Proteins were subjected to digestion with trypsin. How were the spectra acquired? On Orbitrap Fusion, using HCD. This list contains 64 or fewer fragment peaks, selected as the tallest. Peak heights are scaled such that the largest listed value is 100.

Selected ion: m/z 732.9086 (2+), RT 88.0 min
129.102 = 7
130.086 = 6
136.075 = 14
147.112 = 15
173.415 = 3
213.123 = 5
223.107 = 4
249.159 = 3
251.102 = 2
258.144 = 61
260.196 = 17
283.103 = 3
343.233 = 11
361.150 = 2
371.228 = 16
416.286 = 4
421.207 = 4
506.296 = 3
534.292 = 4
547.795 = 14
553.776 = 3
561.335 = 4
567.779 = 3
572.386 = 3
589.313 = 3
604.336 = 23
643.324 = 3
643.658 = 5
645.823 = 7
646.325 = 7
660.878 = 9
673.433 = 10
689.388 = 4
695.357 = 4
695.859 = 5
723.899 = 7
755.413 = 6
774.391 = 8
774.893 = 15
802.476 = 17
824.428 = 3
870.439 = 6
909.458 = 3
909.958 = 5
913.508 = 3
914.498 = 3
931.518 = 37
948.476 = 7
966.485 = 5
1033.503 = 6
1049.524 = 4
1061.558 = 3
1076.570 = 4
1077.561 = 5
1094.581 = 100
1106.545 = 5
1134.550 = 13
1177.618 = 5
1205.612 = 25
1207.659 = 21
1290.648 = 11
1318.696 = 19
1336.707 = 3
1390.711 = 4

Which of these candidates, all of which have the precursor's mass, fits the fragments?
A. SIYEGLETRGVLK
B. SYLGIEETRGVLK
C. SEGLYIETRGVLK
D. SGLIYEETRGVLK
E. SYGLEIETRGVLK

D (SGLIYEETRGVLK).

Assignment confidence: almost certain
Fragment assignments: y9 1094.581, b3 258.144, y8 931.518, b11 1205.612, y10++ 604.336, y10 1207.659, b12 1318.696, y2 260.196, y7 802.476, b4 371.228, y1 147.112, Imm-Y 136.075, y9++ 547.795, a4 343.233, y6 673.433, y11++ 660.878, precursor-H2O++ 723.899, y1-H2O 129.102, y1-NH3 130.086, y9-NH3 1077.561, a11 1177.618, b10 1106.545, b9 1049.524, y9-H2O 1076.570, y4 416.286, b5 534.292, y12++ 689.388, a5 506.296, y8-H2O 913.508, y5 572.386, y8-NH3 914.498, b10++ 553.776